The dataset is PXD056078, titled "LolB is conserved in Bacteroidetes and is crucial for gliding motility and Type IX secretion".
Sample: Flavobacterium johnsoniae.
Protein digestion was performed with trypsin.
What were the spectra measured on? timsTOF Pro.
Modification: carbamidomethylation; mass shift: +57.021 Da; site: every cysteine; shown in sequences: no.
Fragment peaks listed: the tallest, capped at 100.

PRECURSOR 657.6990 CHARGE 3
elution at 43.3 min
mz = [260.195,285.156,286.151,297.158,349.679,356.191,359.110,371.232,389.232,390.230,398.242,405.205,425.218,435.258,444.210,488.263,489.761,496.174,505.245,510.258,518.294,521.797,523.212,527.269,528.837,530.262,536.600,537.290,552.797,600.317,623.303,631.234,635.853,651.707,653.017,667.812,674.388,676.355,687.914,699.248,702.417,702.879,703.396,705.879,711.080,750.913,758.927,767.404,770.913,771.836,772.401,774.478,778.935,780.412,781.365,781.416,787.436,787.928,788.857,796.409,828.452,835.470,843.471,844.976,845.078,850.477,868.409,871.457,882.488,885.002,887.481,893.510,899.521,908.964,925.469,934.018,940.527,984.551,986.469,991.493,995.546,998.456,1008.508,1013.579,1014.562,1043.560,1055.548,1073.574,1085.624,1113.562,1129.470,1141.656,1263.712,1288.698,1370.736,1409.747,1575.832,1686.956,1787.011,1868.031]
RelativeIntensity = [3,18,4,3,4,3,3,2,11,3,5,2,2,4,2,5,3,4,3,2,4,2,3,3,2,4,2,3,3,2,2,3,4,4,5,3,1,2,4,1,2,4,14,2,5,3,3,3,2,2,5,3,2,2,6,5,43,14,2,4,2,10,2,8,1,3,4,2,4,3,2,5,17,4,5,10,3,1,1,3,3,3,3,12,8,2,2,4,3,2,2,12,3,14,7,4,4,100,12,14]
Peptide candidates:
  NAVIGLDFKNPVNTVEIK [secure]
Formula: C89H147N23O27; Calculated mass: 1970.0837 Da; Error: -4.3 ppm; Share of listed intensity explained: 50%; Bond coverage: 10 of 17; Species: Flavobacterium johnsoniae; Observed mass: 1970.075 Da
Annotation: 260.20 -> y2, 389.23 -> y3, 703.40 -> y6, 899.52 -> y8, 1013.58 -> y9, 1141.66 -> y10, 758.93 -> y13 2+, 787.44 -> y14 2+, 1686.96 -> y15, 893.51 -> y16 2+, 285.16 -> b3, 398.24 -> b4, 371.23 -> y3-H2O, 882.49 -> y8-NH3, 995.55 -> y9-H2O, 635.85 -> y11-H2O 2+, 778.94 -> y14-NH3 2+, 835.47 -> y15-NH3 2+, 885.00 -> y16-NH3 2+, 940.53 -> b9-H2O, 1055.55 -> b10-NH3, 651.71 -> precursor-H2O 3+, 425.22 -> int(NPVN), 444.21 -> int(NTVE), 505.25 -> int(DFKN)